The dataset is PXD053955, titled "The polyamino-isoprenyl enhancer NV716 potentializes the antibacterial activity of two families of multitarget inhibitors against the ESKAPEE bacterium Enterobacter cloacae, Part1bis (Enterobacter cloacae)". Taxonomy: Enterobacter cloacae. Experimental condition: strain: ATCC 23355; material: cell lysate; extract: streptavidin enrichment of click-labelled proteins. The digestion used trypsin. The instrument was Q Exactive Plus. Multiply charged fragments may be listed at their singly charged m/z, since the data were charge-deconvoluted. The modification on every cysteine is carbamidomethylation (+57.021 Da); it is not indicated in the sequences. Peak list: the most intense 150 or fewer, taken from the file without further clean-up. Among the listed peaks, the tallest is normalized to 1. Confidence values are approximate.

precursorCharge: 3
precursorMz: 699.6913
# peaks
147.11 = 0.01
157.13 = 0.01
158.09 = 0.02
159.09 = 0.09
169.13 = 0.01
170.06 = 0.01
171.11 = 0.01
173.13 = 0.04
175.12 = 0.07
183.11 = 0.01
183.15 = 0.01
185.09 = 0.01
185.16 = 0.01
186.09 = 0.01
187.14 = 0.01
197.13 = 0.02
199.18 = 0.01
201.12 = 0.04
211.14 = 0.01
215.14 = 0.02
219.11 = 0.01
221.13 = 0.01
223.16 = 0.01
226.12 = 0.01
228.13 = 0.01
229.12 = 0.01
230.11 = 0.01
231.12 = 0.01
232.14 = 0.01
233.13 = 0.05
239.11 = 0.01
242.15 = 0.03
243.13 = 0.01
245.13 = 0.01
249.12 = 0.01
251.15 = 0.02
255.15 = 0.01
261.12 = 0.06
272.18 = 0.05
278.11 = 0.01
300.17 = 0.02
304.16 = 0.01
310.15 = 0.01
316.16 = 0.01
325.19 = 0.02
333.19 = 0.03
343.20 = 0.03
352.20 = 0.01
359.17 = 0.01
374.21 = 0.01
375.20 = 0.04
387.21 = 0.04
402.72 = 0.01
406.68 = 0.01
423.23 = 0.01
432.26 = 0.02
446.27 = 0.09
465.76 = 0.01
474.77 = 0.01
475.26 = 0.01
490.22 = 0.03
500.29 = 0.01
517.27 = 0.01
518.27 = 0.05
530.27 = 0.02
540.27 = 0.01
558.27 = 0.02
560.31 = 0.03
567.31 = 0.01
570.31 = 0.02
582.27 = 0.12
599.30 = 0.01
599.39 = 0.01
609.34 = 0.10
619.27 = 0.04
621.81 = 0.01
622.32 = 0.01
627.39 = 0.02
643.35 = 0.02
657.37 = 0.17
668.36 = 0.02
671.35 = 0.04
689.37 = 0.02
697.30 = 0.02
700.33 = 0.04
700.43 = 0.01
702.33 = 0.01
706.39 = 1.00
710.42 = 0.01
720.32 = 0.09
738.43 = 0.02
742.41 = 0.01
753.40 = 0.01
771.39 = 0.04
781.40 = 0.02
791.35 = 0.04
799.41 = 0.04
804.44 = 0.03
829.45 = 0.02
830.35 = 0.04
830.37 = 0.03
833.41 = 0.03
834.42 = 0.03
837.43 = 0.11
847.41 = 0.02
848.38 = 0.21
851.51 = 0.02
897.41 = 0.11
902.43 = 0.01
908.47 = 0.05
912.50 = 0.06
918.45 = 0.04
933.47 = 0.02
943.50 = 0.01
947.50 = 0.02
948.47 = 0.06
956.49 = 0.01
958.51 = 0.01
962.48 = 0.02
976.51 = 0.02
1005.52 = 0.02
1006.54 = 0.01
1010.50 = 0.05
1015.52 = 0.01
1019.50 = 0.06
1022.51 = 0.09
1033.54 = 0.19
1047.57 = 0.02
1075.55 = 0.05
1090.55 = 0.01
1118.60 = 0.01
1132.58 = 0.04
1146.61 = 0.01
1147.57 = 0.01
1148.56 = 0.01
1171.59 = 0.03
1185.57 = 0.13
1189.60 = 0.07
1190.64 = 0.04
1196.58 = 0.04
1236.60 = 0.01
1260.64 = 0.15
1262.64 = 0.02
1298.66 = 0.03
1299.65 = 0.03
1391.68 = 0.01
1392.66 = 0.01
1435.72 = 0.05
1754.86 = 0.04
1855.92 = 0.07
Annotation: y1 +R 175.12; y2 +G 232.14; y3 +T 333.19; y4 +I 446.27; y5 +Y 609.34; y6 +P 706.39; y7 +M 837.43; y8 +A 908.47; y9 +N 1022.51; y10 +Y 1185.57; y11 +L 1298.66; y12 +H 1435.72; y15 +FAT 1754.86; y16 +T 1855.92; b3 +AGI 242.15; b4 +T 343.20; b8 799.41; b9 +L 912.50; b10 +Y 1075.55; b11 +N 1189.60; b12 +A 1260.64; b13 +M 1391.68; b17 2+ 933.47; y1-NH3 158.09; y3-NH3 316.16; y6-NH3 689.37; b4-H2O 325.19; b8-H2O 781.40; b11-H2O 1171.59; b12-H2O 2+ 621.81; a10 1047.57; int(GI) 171.11; int(NA) 186.09; int(IT-CO) 187.14; int(IT-H2O) 197.13; int(IT) 215.14; int(FA) 219.11; int(TF-CO) 221.13; int(HL-CO) 223.16; int(TF-H2O) 231.12; int(PY-CO) 233.13; int(TH) 239.11; int(TF) 249.12; int(HL) 251.15; int(PY) 261.12; int(YN) 278.11; int(ATH) 310.15; int(THL) 352.20; int(PYI) 374.21; int(ATHL) 423.23
Peptide matches:
  AGITFATHLYNAMPYITGR: secure, 99%
Mods: none; Formula: C96H145N25O26S; Theoretical neutral mass: 2096.0513 Da; Intensity explained: 50%; Bond coverage: 14 of 18; Precursor neutral mass: 2096.052 Da; Order not shown by the fragments: A1-I3, F5-T7